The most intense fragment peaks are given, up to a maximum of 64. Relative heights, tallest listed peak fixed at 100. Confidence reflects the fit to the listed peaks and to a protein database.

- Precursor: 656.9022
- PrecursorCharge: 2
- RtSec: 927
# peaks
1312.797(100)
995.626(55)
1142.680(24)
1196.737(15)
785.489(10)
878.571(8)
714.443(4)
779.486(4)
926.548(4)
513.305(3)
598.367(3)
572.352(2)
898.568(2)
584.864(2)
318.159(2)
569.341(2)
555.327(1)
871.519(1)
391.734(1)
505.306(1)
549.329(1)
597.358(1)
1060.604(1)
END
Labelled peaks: 598.37 is b12++ | 714.44 is y7 | 785.49 is y8 | 871.52 is b9 | 898.57 is y9 | 995.63 is y10 | 1142.68 is y11 | 1312.80 is precursor
Sequences that fit:
- VAFPIAGKSPKVV (99%)
Molecular formula: C63H105N15O15
Mass error: -1.2 ppm
Backbone bonds with an ion: 7 of 12
Taxon: Caenorhabditis elegans
Termini: one end was not made by the enzyme
Order not fixed by the main ion series: V1-A2, G7-S9, P10-V12

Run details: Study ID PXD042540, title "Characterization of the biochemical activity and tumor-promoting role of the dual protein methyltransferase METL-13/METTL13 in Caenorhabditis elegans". Source organism: Caenorhabditis elegans. The study tests whether the C. elegans METTL13 ortholog METL-13 methylates elongation factor EEF-1A at the N-terminal G2 and at K55, as the human enzyme does. EEF-1A was enriched from wild-type and metl-13(tm6870) mutant worm extracts, and its methylation was measured by LC-MS/MS. Peptides were generated by digestion with Glu-C.